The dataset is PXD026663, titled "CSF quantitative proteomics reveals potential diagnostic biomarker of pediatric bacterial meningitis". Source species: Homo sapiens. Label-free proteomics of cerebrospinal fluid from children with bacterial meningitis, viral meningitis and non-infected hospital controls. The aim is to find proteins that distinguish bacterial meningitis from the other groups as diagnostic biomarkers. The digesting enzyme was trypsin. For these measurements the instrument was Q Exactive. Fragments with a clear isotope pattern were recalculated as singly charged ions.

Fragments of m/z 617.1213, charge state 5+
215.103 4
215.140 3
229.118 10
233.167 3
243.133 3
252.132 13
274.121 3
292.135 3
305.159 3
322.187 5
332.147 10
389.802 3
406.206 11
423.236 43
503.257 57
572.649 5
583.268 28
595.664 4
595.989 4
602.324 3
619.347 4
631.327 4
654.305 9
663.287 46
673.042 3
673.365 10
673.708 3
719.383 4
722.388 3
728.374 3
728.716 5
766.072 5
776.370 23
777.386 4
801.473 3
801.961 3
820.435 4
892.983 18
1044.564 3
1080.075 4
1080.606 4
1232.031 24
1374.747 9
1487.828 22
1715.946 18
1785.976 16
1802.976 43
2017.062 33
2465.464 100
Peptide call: (cam)-RLEKEVGTPHGIILDSVDAAFIC(cam)PGSSR
ID confidence: 25%
Competing matches: RLEKEVGTPH(cam)GIILDSVDAAFIC(cam)PGSSR (5%); another sequence or form (70%)
Peak annotations for the first candidate: 215.103 -> int VD | 215.140 -> int LE-CO | 229.118 -> int EV | 243.133 -> int LE | 252.132 -> y5^2 | 274.121 -> int IC(cam) | 332.147 -> y6^2 | 406.206 -> y4 | 503.257 -> y5 | 572.649 -> b15^3 | 663.287 -> y6 | 776.370 -> y7 | 892.983 -> b16-H2O^2 | 1044.564 -> b19^2 | 1080.075 -> b20^2 | 1374.747 -> b12 | 1487.828 -> b13 | 1715.946 -> b15 | 1802.976 -> b16 | 2017.062 -> b18